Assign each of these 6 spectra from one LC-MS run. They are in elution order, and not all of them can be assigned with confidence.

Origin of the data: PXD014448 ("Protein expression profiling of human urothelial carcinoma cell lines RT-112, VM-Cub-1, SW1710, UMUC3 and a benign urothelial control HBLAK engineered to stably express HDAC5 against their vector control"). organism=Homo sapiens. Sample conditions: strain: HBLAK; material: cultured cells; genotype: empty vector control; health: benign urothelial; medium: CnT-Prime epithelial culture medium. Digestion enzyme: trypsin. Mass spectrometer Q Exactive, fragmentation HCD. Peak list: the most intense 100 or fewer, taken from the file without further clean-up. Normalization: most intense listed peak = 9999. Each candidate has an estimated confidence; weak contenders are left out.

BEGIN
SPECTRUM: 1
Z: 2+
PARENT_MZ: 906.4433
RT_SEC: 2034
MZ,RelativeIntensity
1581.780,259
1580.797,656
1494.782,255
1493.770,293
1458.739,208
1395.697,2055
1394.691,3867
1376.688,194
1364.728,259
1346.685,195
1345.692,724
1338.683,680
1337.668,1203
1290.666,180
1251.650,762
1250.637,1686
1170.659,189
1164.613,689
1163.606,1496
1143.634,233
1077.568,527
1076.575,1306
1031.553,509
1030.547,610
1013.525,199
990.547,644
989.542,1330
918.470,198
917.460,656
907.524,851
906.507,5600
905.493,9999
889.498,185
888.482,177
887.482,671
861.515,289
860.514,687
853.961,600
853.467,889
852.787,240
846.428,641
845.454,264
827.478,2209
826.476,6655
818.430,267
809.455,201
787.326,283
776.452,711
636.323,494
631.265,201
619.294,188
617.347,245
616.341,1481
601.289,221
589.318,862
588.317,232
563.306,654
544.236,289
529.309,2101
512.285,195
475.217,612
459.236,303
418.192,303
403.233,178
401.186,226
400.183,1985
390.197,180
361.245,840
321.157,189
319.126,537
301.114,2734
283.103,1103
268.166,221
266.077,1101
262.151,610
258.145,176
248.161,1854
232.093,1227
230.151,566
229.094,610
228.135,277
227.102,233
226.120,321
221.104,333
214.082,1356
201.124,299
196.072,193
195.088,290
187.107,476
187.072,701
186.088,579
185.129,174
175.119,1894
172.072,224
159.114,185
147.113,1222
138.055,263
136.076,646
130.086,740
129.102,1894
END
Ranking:
* (cam)-SSSVGSSSSYPISPAVSR - favoured
Fragment ions:
  175.119 y1
  262.151 y2
  529.309 y5
  616.341 y6
  826.476 y8
  989.542 y9
  1076.575 y10
  1163.606 y11
  1250.637 y12
  1337.668 y13
  1394.691 y14
  1493.770 y15
  1580.797 y16
  232.093 b2
  319.126 b3
  418.192 b4
  475.217 b5
  512.285 y5-NH3
  809.455 y8-NH3
  1376.688 y14-H2O
  214.082 b2-H2O
  301.114 b3-H2O
  400.183 b4-H2O
  544.236 b6-H2O
  631.265 b7-H2O
  390.197 a4
  159.114 internal SV-CO
  187.107 internal SV
  201.124 internal IS
  258.145 internal AVS
  268.166 internal PAV
  136.076 imm(Y)
  401.186 b4-H2O iso1
  617.347 y6 iso1
  827.478 y8 iso1
  990.547 y9 iso1
  1164.613 y11 iso1
  1251.650 y12 iso1
  1338.683 y13 iso1
  1395.697 y14 iso1
  1494.782 y15 iso1

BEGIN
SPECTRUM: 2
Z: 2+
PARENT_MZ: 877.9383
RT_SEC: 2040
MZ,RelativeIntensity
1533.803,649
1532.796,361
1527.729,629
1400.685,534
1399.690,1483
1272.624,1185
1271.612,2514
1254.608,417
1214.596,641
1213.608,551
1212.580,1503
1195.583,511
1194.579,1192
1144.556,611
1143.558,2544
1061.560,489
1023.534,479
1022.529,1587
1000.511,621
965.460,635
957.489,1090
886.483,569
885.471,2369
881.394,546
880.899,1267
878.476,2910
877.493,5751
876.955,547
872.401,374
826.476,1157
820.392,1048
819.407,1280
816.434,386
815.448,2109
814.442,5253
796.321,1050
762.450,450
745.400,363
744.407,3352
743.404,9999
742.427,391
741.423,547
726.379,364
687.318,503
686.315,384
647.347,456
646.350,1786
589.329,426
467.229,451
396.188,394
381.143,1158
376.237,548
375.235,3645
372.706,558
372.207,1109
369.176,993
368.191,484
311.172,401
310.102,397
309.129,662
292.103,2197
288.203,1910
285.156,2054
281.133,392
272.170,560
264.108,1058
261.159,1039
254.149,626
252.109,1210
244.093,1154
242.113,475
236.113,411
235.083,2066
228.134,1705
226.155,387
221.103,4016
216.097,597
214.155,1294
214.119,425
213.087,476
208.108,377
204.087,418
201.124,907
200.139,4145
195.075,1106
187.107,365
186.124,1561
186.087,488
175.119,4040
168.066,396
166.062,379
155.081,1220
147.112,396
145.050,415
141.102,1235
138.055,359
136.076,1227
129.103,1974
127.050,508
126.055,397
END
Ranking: no reliable match

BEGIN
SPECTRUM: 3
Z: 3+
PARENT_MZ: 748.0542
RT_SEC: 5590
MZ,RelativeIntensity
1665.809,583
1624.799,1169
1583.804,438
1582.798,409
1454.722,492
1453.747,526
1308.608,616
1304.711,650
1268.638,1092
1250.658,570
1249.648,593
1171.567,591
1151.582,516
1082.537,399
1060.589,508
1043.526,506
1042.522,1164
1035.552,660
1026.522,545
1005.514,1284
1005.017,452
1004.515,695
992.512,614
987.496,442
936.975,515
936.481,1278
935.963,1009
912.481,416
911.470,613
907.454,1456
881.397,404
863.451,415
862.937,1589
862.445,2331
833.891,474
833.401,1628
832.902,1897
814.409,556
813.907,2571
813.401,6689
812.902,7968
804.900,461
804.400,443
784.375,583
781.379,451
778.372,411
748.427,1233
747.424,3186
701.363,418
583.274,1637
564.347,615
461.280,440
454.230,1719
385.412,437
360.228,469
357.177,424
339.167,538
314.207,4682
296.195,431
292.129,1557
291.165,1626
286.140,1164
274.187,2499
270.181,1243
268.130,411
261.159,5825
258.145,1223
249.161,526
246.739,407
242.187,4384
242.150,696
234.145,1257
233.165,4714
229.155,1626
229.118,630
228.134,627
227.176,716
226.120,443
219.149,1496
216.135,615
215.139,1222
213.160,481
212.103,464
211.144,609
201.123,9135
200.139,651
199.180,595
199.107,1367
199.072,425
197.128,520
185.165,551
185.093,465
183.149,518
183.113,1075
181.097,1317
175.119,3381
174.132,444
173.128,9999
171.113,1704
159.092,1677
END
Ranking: not identified

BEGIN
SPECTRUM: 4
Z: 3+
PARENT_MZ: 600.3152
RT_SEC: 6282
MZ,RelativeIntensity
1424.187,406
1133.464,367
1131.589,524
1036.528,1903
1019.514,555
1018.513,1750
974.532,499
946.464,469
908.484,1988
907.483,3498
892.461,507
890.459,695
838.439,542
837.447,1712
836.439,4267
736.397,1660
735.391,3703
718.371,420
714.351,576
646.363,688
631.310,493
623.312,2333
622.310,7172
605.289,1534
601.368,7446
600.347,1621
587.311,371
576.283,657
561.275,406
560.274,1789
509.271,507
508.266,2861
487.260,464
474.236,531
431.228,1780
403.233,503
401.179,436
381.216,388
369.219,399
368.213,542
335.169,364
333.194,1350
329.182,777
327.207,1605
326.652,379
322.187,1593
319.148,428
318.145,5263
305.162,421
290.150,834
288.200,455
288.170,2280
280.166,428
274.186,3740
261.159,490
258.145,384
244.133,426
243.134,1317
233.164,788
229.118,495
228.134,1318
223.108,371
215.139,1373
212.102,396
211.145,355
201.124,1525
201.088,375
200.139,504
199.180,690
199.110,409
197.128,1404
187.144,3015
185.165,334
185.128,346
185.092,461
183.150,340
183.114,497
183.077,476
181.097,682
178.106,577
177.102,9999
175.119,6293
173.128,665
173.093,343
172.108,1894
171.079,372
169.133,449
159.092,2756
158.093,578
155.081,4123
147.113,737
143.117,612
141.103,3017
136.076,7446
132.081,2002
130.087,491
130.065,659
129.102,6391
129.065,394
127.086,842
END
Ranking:
* (cam)-FKPGYLEATLNWFR - favoured
* FK(cam)PGYLEATLNWFR - outside chance
Fragment ions, assuming the first:
  175.119 y1
  322.187 y2
  508.266 y3
  622.310 y4
  735.391 y5
  836.439 y6
  907.483 y7
  1036.528 y8
  333.194 b2
  487.260 b4
  244.133 b4++
  892.461 b7
  158.093 y1-NH3
  305.162 y2-NH3
  605.289 y4-NH3
  718.371 y5-NH3
  890.459 y7-NH3
  1018.513 y8-H2O
  1131.589 y9-H2O
  946.464 b8-NH3
  177.102 a1
  127.086 internal PG-CO
  155.081 internal PG
  173.093 internal AT
  183.077 internal EA-H2O
  187.144 internal TL-CO
  197.128 internal TL-H2O
  200.139 internal LN-CO
  201.088 internal EA
  215.139 internal TL
  228.134 internal LN
  243.134 internal LE
  318.145 internal PGY
  329.182 internal TLN
  431.228 internal PGYL
  560.274 internal PGYLE
  631.310 internal PGYLEA
  136.076 imm(Y)
  159.092 imm(W)
  178.106 a1 iso1
  319.148 internal PGY iso1
  509.271 y3 iso1
  561.275 internal PGYLE iso1
  623.312 y4 iso1
  736.397 y5 iso1
  837.447 y6 iso1
  908.484 y7 iso1
  1019.514 y8-H2O iso1

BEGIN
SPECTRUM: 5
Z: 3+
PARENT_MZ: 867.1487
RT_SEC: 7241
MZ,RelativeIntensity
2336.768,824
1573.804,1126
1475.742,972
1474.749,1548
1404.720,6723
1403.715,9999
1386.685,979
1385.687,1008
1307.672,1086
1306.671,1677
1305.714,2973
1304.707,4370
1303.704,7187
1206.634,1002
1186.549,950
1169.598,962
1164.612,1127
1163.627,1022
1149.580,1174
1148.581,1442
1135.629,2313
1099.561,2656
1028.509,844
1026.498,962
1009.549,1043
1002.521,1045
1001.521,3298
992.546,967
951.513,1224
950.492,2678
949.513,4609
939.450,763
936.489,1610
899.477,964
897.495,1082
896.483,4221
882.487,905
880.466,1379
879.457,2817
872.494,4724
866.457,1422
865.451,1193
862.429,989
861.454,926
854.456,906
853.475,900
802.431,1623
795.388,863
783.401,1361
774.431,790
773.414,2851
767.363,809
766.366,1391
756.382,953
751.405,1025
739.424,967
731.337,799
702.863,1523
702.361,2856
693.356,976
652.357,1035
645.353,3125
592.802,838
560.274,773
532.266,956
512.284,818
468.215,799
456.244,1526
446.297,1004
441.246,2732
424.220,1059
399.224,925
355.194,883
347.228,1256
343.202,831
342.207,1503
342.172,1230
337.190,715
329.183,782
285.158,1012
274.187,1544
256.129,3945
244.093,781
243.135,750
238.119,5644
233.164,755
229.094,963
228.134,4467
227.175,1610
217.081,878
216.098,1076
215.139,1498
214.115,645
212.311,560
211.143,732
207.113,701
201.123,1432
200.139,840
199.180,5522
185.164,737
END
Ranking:
* IIDLGLNNLNTLPASVFNNQVSLK at M+2 - favoured
* IIDLGLNNLN(deam)TLPASVFNNQVSLK at M+1 - outside chance
Fragment ions, assuming the first:
  347.228 y3
  446.297 y4
  802.431 y7
  949.513 y8
  1135.629 y10
  1206.634 y11
  1303.704 y12
  652.357 y12++
  227.175 b2
  342.207 b3
  739.424 b7
  853.475 b8
  215.139 y4-NH3++
  1163.627 b11-H2O
  1164.612 b11-NH3
  199.180 a2
  238.119 internal PAS-H2O
  256.129 internal PAS
  285.158 internal GLN
  329.183 internal LNT
  355.194 internal PASV
  399.224 internal IDLG
  1304.707 y12 iso1
  1305.714 y12 iso2

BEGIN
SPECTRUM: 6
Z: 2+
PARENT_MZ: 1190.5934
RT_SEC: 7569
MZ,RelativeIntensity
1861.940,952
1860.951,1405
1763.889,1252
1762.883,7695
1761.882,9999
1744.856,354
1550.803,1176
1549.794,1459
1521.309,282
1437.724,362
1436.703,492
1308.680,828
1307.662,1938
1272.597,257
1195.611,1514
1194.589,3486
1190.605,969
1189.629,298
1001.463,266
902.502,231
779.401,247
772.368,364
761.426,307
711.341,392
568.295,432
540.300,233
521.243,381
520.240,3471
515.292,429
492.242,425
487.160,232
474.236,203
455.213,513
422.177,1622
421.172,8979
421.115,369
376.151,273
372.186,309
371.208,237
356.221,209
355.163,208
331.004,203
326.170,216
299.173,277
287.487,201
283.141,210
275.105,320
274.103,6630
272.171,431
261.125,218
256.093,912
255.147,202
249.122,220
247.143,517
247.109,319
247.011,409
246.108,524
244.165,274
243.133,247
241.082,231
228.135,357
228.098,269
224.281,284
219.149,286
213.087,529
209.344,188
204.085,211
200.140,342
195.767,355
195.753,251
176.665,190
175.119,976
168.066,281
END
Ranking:
* (cam)-SEFVVPDLELPSWLTTGNYR - favoured
Fragment ions:
  175.119 y1
  711.341 y6
  1194.589 y10
  1307.662 y11
  1436.703 y12
  1549.794 y13
  1761.882 y15
  1860.951 y16
  274.103 b2
  421.172 b3
  520.240 b4
  1744.856 y15-NH3
  256.093 b2-H2O
  246.108 a2
  492.242 a4
  213.087 internal PD
  219.149 internal FV-CO
  243.133 internal LE
  247.143 internal FV
  326.170 internal PDL
  455.213 internal PDLE
  568.295 internal PDLEL
  275.105 b2 iso1
  422.177 b3 iso1
  521.243 b4 iso1
  1550.803 y13 iso1
  1762.883 y15 iso1
  1763.889 y15 iso2
  1861.940 y16 iso1